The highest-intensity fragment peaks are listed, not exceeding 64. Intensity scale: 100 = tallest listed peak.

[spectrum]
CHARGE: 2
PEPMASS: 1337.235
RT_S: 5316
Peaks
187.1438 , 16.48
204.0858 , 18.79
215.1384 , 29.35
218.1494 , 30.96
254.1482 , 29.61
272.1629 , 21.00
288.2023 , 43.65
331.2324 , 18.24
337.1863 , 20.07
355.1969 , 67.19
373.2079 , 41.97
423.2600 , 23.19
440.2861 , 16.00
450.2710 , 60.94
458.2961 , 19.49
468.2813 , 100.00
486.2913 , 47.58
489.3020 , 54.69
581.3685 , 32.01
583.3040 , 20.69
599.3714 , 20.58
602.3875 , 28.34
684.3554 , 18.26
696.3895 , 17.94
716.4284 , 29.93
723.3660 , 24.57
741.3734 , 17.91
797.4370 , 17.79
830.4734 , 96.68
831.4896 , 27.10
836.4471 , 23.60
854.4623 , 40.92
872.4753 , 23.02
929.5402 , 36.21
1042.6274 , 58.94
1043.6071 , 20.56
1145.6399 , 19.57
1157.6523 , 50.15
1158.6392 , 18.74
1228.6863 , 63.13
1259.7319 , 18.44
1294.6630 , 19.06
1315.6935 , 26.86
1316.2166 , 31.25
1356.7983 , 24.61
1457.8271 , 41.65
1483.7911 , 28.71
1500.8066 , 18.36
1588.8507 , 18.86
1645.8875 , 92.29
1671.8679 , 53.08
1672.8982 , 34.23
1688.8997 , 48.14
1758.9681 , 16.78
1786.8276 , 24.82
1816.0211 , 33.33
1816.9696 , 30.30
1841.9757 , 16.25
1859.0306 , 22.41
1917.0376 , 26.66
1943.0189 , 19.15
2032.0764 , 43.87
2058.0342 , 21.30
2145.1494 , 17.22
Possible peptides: not identified
Observed mass: 2672.455 Da

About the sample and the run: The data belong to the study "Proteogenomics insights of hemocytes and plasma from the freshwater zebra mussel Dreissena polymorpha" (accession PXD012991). The sample was obtained from Dreissena polymorpha. The peptides result from digestion with trypsin. Instrument of acquisition: Q Exactive.